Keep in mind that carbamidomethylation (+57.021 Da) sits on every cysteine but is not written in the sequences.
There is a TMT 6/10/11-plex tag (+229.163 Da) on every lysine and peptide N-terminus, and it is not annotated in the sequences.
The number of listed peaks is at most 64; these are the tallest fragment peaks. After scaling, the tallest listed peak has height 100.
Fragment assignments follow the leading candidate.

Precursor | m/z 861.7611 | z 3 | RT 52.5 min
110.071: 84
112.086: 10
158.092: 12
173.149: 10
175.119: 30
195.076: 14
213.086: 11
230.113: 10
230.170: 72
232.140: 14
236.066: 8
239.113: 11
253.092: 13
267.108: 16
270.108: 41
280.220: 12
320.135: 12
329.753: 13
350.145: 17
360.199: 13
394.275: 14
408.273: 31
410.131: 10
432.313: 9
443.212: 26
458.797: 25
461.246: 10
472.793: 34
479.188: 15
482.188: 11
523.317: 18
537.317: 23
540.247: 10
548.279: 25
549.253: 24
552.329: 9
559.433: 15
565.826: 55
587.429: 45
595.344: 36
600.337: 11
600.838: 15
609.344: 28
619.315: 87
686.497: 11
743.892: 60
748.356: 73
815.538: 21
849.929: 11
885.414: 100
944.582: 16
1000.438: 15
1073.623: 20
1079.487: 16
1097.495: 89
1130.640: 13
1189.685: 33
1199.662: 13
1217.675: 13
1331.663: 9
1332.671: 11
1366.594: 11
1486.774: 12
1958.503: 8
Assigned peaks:
y(1)	175.119
y(2)	232.140
y(3)	360.199
y(4)	461.246
y(5)	548.279
y(6)	619.315
y(7)	748.356
y(8)	885.414
y(8)^2	443.212
y(9)	1000.438
y(10)	1097.495
y(10)^2	549.253
y(13)	1366.594
b(1)	587.429
b(2)	686.497
b(3)	815.538
b(3)^2	408.273
b(4)	944.582
b(4)^2	472.793
b(5)	1073.623
b(5)^2	537.317
b(6)	1130.640
b(6)^2	565.826
b(7)	1217.675
b(7)^2	609.344
b(10)	1486.774
b(10)^2	743.892
b(12)^2	849.929
y(1)-17	158.092
y(10)-18	1079.487
y(10)-18^2	540.247
b(7)-18	1199.662
b(7)-18^2	600.337
a(1)	559.433
a(7)	1189.685
int DP	213.086
int TQ	230.113
int HE-28	239.113
int DH	253.092
int HE	267.108
int PGD	270.108
int PDH	350.145
int PDHE	479.188
int PGDPD	482.188
H immonium	110.071
R-17 immonium	112.086
whole tag	230.170
b(7)-18^2+i	600.838
Peptide call: KVEEEGSPGDPDHEASTQGR (99%)
Chemical formula: C101[13C]8H173N29[15N]2O41; Theoretical neutral mass: 2582.2614 Da; Precursor mass error: +0.0 ppm; Explained intensity: 86%; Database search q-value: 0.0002; Taxon: Homo sapiens; Measured neutral mass: 2582.261 Da

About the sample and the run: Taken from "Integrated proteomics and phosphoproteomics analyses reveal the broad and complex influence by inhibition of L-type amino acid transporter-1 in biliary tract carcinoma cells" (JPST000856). Source organism: Homo sapiens. Protein digestion was performed with trypsin. Measured on Q Exactive.